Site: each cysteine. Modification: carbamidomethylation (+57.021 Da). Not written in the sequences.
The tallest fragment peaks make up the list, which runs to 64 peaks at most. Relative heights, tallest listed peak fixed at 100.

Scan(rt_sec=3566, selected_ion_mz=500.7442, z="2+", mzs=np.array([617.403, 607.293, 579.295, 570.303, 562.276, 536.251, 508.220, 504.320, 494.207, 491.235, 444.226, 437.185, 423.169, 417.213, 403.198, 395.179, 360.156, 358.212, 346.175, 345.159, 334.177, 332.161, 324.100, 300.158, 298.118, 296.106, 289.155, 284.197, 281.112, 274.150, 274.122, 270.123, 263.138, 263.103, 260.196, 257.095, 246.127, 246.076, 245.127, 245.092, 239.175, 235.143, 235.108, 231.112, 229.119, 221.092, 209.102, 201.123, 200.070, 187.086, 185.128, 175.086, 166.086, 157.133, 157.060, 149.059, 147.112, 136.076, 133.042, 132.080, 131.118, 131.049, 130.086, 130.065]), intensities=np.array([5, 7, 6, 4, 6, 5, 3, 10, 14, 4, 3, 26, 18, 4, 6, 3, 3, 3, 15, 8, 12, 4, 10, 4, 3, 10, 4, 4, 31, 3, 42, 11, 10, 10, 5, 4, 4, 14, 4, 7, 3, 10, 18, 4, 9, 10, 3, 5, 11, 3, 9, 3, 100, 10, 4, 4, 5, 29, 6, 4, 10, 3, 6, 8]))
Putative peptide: LCYVALDF
Confidence in the match: 99%
Alternative assignments: none found
Modified residues: only the fixed ones
Formula: C47H69N9O13S
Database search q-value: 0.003
Observed mass: 999.474 Da
What each peak is:
166.09	y1
281.11	y2
274.12	b2
437.19	b3
536.25	b4
607.29	b5
263.10	y2-H2O
246.13	a2
579.30	a5
157.13	internal AL-CO
185.13	internal AL
201.12	internal LD-CO
229.12	internal LD
235.14	internal YV-CO
263.14	internal YV
284.20	internal VAL
296.11	internal CY-CO
324.10	internal CY
334.18	internal YVA
423.17	internal CYV
494.21	internal CYVA
133.04	imm C(cam)
136.08	imm Y

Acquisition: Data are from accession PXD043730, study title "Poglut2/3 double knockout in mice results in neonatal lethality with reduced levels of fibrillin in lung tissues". Species of origin: Mus musculus. Proteins were digested with trypsin. Peptides were fragmented with HCD and the spectra were recorded on Q Exactive.